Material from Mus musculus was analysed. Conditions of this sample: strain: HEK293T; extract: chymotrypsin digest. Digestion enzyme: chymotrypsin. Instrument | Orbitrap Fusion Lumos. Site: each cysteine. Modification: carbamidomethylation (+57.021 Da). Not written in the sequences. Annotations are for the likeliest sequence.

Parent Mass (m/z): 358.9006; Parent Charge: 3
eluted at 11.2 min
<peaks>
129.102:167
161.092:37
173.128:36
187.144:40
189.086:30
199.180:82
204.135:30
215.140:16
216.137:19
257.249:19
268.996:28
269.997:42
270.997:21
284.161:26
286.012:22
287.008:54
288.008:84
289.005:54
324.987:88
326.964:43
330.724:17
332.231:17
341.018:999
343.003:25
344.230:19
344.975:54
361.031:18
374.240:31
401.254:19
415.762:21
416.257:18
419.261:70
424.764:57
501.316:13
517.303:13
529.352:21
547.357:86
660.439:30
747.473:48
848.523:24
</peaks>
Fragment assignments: y2 (204.14); y3 (332.23); y4 (419.26); y5 (547.36); y6 (660.44); y6(2+) (330.72); y7 (747.47); y7(2+) (374.24); y8 (848.52); y8(2+) (424.76); y1-H2O (129.10); y4-H2O (401.25); y5-H2O (529.35); y8-H2O(2+) (415.76); a2 (199.18); KSK internal (344.23)
Top candidate: IITSIKSKGK, probability 0.99
Mods: none
Error: -0.8 ppm
Backbone bonds with an ion: 7 of 9
Species: Mus musculus
Precursor neutral mass: 1073.680 Da
Specificity: one end was not made by the enzyme
Residues the ladder does not order: G9-K10